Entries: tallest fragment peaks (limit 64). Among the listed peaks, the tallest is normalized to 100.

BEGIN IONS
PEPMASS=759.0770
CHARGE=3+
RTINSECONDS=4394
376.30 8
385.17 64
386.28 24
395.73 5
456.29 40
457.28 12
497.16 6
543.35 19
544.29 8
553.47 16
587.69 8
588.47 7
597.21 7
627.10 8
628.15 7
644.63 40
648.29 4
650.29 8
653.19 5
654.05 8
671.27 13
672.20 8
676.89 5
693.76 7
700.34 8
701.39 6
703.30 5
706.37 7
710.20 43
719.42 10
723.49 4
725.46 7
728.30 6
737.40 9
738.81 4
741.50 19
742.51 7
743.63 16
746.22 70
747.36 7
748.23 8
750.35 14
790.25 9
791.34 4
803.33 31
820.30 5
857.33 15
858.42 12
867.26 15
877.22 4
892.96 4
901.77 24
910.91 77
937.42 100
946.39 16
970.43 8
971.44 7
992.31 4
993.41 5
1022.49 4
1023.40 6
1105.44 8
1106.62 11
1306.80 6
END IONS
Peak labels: 385.17 y3, 456.29 y4, 543.35 y5, 671.27 y6, 857.33 y8, 970.43 y9, 700.34 y13 2+, 743.63 y14 2+, 648.29 b4, 719.42 b5, 790.25 b6, 992.31 b8, 1105.44 b9, 553.47 b9 2+, 710.20 b12 2+, 803.33 b14 2+, 867.26 b15 2+, 910.91 b16 2+, 946.39 b17 2+, 587.69 b10-H2O 2+, 644.63 b11-H2O 2+, 386.28 y3 isotope, 457.28 y4 isotope, 544.29 y5 isotope, 791.34 b6 isotope
Best hit: [TMT6plex]-SLAM[Oxidation]AASDISLLDAQSAPLR
Confidence: 99%
Mods: a TMT 6/10/11-plex tag on the N-terminus and oxidation on M4; Chemical formula: C94[13C]4H168N25[15N]O33S; Theoretical neutral mass: 2274.2092 Da; Precursor mass error: -0.0 ppm; Explained intensity: 53%; Source protein: Beta-lactoglobulin (LGB, P02754); Protein positions: 37-56; Organism: Bos taurus; Neutral mass: 2274.209 Da; Specificity: one end was not made by the enzyme

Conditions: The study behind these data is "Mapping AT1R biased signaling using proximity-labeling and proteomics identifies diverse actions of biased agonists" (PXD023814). The sample analysed here came from Homo sapiens. Experimental condition: material: cells (streptavidin-enriched proximity-labeled proteins); genotype: doxycycline-inducible AT1R-APEX overexpression; extract: biotin-streptavidin enrichment; method: TMT multiplexed labeling, Orbitrap. Protein digestion was performed with trypsin. The peptide ions were fragmented by CID. Fragment m/z values are accurate only to about 0.5.